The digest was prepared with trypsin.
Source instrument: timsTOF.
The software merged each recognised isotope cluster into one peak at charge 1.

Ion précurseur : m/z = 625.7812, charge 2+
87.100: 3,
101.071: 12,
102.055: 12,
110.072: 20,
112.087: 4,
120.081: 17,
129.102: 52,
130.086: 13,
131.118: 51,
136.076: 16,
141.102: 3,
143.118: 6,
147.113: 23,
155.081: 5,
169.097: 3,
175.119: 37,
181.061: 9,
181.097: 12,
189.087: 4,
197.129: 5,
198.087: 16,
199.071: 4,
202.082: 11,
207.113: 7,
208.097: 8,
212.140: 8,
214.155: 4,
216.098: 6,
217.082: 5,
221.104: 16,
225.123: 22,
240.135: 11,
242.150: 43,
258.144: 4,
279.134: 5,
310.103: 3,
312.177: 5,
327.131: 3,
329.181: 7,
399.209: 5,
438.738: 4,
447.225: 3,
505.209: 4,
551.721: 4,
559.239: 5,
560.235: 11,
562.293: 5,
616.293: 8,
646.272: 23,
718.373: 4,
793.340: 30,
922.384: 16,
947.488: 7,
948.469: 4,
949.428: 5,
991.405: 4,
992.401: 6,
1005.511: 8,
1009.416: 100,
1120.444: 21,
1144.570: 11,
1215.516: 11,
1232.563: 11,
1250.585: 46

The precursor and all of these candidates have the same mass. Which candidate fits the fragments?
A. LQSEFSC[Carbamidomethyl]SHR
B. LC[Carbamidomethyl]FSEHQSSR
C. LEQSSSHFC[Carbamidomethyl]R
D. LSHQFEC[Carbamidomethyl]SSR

Pick A, LQSEFSC[Carbamidomethyl]SHR.

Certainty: 99%
Ion assignments: y8 1009.416; b2 242.150; y1 175.119; y6 793.340; y5 646.272; b2-NH3 225.123; y9-NH3 1120.444; imm. H 110.072; imm. F 120.081; internal-QS-H2O 198.087; y7 922.384; imm. E 102.055; imm. Q 101.071; y9-H2O 2+ 560.235; b3 329.181; internal-QS 216.098; y4 559.239; y3 399.209; internal-SE 217.082; y2 312.177; internal-SE-CO 189.087; internal-SE-H2O 199.071; a2 214.155; imm. R-NH3 112.087; y8-H2O 991.405; y8 2+ 505.209